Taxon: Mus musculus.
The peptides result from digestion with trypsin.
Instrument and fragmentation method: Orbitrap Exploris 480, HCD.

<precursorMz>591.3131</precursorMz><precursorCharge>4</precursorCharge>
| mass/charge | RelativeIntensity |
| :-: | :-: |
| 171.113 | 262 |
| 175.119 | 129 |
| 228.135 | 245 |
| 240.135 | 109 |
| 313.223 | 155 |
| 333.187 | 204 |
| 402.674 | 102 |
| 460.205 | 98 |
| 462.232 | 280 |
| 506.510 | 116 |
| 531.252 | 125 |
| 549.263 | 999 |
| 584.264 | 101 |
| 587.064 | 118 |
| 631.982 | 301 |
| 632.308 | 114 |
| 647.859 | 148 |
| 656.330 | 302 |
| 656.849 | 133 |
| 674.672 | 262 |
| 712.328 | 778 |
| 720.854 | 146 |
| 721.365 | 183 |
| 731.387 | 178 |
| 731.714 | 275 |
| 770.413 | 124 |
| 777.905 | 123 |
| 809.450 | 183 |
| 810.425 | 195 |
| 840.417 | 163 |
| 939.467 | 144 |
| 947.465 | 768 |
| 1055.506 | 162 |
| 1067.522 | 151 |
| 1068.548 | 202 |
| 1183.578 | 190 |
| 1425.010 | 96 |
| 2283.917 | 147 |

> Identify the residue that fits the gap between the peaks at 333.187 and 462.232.
Gap 129.045: glutamate (E), residue mass 129.043.

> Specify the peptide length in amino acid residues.
21 residues.

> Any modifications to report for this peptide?
No, none to report.

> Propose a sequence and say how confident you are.
GLGLKPENLEKDLDKYSESAR
How sure: very high, 99%

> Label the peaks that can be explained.
b2 at 171.113 | y1 at 175.119 | b3 at 228.135 | y3 at 333.187 | y4 at 462.232 | y5-H2O at 531.252 | y5 at 549.263 | p-NH3(4+) at 587.064 | y16(3+) at 631.982 | b12(2+) at 647.859 | y11(2+) at 656.330 | y17(3+) at 674.672 | y6 at 712.328 | y12(2+) at 720.854 | y19(3+) at 731.387 | b8 at 809.450 | y7 at 840.417 | y16(2+) at 947.465 | y9 at 1068.548 | y10 at 1183.578

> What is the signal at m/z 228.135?
Ion b3 is the peak at m/z 228.135: the first 3 residues (GLG), charge 1+.

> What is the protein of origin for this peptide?
Lysophosphatidylcholine acyltransferase 1 (Lpcat1, Q3TFD2), residues 340 to 360.